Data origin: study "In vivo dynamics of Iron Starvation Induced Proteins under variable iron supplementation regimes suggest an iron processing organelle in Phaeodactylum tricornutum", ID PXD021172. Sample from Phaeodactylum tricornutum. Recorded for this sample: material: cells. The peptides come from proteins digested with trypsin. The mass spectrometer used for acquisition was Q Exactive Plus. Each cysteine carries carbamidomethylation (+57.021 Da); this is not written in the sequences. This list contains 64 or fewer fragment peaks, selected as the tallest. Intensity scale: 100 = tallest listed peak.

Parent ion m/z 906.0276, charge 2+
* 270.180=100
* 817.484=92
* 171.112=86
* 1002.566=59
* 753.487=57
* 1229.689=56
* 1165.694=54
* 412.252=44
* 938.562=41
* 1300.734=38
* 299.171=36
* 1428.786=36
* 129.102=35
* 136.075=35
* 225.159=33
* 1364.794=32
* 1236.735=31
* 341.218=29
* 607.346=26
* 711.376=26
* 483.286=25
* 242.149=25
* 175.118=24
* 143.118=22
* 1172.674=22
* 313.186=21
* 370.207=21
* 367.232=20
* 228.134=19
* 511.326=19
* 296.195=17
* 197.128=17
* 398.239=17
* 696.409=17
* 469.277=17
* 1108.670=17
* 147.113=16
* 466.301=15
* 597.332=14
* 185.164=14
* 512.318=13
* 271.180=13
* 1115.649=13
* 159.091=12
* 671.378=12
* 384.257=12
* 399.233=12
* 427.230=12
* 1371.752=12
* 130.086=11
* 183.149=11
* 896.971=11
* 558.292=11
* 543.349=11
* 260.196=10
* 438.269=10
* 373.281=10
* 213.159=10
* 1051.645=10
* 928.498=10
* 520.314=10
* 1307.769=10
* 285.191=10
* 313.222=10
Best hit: VAVLGAAGGIGQPLSM[+15.9949]LLK, very high, 99%
Elemental formula: C81H143N21O23S; Monoisotopic mass: 1810.0386 Da; Precursor error: +1.1 ppm; Bond coverage: 15 of 18; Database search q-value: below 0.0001; Protein match: malate dehydrogenase (PTTT1_LOCUS33337, A0A8J9S8V5); Residues: 29-47; Organism: Phaeodactylum tricornutum; Residues whose order the peaks leave open: V1-A2, G11-Q12, P13-L14
Peaks accounted for: y1-H2O at 129.102, y1-NH3 at 130.086, a2 at 143.118, y1 at 147.113, b2 at 171.112, int. VL-CO at 185.164, int. VL at 213.159, int. GGI at 228.134, int. LGA at 242.149, y2 at 260.196, b3 at 270.180, int. IGQ at 299.171, int. LGAA at 313.186, int. AVLG at 341.218, y3 at 373.281, b6 at 511.326, y4 at 520.314, y5-CH4SO at 543.349, int. PLSM[+15.9949]L at 558.292, y5 at 607.346, int. PLSM[+15.9949]LL at 671.378, b9 at 696.409, y7-CH4SO at 753.487, y7 at 817.484, y9-CH4SO at 938.562, y9 at 1002.566, y10-CH4SO at 1051.645, y11-CH4SO at 1108.670, y10 at 1115.649, y12-CH4SO at 1165.694, y11 at 1172.674, y12 at 1229.689, y13-CH4SO at 1236.735, y13 at 1300.734, y14-CH4SO at 1307.769, y15-CH4SO at 1364.794, y14 at 1371.752, y15 at 1428.786